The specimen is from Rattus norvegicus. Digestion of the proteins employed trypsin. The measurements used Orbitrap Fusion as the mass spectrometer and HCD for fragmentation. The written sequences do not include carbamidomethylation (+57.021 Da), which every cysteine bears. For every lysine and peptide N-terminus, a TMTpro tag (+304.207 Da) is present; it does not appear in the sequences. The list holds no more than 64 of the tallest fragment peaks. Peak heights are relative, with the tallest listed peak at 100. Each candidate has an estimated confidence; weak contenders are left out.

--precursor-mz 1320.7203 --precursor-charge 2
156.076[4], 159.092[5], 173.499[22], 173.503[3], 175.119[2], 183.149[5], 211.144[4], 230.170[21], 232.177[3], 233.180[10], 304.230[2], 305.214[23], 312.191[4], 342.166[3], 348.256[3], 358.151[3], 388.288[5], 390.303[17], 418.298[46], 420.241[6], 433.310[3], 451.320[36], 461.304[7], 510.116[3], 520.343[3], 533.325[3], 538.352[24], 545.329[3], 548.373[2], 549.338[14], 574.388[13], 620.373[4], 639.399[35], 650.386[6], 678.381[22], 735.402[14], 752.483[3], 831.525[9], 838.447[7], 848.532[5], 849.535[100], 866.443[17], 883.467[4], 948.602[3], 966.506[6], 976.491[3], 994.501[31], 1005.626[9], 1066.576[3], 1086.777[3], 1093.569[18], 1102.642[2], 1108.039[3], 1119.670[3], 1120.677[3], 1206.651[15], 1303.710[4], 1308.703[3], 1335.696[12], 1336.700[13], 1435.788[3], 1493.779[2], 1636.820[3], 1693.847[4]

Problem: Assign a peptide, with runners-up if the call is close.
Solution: LMEGMQVLEWNGVPLTSK
Est. probability: 99%

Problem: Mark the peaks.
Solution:
159.09 imm. W
183.15 int. PL-28
211.14 int. PL
305.21 tag ion
312.19 int. PLT
358.15 int. WNG
390.30 a1
418.30 b1
433.31 y1-18
451.32 y1
520.34 y2-18
538.35 y2
549.34 b2
639.40 y3
650.39 a3
678.38 b3
735.40 b4
752.48 y4
831.53 y5-18
838.45 a5
849.54 y5
866.44 b5
948.60 y6
966.51 a6
976.49 b6-18
994.50 b6
1005.63 y7
1093.57 b7
1102.64 y8-17
1119.67 y8
1120.68 y8 iso1
1206.65 b8
1335.70 b9
1336.70 b9 iso1

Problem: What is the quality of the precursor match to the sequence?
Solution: Theoretical m/z = 1320.7229, thus error = -2.0 ppm.

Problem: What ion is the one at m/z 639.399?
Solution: m/z 639.399 is due to y3, that is, the last 3 residues (TSK), charge 1+.

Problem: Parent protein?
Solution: Protein piccolo (Pclo, Q9JKS6), residues 4495 to 4512.